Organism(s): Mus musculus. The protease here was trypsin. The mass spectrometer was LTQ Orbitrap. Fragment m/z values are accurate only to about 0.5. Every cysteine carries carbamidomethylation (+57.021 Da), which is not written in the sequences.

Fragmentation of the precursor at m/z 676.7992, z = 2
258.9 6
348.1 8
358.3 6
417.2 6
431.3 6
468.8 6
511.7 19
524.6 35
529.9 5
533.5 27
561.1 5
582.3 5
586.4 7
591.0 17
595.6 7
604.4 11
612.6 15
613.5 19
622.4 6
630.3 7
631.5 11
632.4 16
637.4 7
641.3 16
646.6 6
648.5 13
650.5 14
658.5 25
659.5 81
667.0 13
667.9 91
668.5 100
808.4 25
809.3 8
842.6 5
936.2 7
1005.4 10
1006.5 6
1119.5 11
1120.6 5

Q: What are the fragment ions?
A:
* 348.1 = y3 +NSK
* 648.5 = y5 +HY
* 808.4 = y6 +C
* 468.8 = y7 2+ +K
* 533.5 = y8 2+ +E
* 591.0 = y9 2+ +D
* 641.3 = y10 2+ +T
* 417.2 = b4
* 1005.4 = b8
* 1119.5 = b9 +N
* 630.3 = y5-H2O
* 524.6 = y8-H2O 2+
* 632.4 = y10-H2O 2+
* 667.9 = precursor-H2O 2+
* 809.3 = y6 M+1
* 1006.5 = b8 M+1
* 1120.6 = b9 M+1

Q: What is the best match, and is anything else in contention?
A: ATDEKCHYNSK
Match confidence: near certain

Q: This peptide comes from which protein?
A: Cathepsin S (Ctss, O70370), residues 217 to 227.